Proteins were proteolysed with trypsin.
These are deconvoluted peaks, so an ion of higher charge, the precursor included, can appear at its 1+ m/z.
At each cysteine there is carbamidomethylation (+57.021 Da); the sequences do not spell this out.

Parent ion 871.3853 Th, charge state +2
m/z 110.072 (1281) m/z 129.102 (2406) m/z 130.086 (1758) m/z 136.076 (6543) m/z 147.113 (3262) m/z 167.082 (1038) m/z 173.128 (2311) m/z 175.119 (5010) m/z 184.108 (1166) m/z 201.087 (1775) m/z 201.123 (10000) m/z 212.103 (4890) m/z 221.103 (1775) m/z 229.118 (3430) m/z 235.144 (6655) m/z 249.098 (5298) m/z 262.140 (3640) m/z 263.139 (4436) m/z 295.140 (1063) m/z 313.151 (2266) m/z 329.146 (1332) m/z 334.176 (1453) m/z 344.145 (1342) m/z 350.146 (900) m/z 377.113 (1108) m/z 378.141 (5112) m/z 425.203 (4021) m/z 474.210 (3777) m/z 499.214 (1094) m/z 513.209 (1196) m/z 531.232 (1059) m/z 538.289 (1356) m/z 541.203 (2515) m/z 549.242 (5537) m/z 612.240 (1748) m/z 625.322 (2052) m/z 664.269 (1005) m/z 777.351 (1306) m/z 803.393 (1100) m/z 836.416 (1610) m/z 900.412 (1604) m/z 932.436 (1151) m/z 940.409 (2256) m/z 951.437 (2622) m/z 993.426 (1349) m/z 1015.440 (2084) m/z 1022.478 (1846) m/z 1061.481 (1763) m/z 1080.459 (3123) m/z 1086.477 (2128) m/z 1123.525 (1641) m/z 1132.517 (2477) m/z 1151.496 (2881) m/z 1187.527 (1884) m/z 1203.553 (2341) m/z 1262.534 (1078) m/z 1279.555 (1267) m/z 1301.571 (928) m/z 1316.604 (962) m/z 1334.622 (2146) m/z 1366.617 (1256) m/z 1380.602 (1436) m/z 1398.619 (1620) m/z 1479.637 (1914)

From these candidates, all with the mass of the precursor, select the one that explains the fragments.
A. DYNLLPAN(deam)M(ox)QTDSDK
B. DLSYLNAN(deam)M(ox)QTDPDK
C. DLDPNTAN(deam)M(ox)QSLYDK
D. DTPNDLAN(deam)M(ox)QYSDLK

DLDPNTAN(deam)M(ox)QSLYDK, labeled C. b and y ions matched: 2 for A, 3 for B, 13 for C and 5 for D.

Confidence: 0.99
Ions assigned:
- 129.102: y(1)-H2O+
- 130.086: y(1)-NH3+
- 136.076: imm(Y)
- 147.113: y(1)+
- 201.123: a(2)+
- 229.118: b(2)+
- 262.140: y(2)+
- 295.140: internal PNT-H2O
- 313.151: internal PNT
- 344.145: b(3)+
- 425.203: y(3)+
- 499.214: y(8)-H2O++
- 538.289: y(4)+
- 625.322: y(5)+
- 836.416: y(7)-CH4SO+
- 900.412: y(7)+
- 951.437: y(8)-CH4SO+
- 1015.440: y(8)+
- 1022.478: y(9)-CH4SO+
- 1086.477: y(9)+
- 1123.525: y(10)-CH4SO+
- 1187.527: y(10)+
- 1301.571: y(11)+
- 1334.622: y(12)-CH4SO+
- 1380.602: y(12)-H2O+
- 1398.619: y(12)+